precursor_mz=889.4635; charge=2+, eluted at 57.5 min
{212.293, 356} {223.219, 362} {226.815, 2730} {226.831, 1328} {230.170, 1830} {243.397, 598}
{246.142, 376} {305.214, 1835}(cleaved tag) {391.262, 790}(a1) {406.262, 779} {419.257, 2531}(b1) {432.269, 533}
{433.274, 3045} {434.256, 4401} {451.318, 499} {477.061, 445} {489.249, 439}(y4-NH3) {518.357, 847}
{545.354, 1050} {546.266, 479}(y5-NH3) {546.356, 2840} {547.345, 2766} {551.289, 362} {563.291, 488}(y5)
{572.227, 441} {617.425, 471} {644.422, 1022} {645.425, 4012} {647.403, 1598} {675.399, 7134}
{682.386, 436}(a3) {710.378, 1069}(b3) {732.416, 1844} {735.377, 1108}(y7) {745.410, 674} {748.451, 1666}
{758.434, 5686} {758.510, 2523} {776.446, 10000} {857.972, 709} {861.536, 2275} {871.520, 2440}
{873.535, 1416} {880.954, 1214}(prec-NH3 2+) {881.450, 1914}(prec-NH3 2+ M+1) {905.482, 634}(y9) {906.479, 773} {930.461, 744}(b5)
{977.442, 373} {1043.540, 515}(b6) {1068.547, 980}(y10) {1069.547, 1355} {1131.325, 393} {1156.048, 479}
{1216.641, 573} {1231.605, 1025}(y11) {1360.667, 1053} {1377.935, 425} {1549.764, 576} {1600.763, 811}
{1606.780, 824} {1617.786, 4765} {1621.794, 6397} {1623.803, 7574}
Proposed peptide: [TMTpro]-NQYYGITAGPAYR (confidence 90%)
PTMs: a TMTpro tag on the N-terminus
Elemental formula: C75[13C]7H121N19[15N]2O23
Precursor error: +0.3 ppm
Matched intensity: 15%
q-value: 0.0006

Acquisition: Cleavage enzyme: trypsin. Note that the instrument was Orbitrap Fusion Lumos.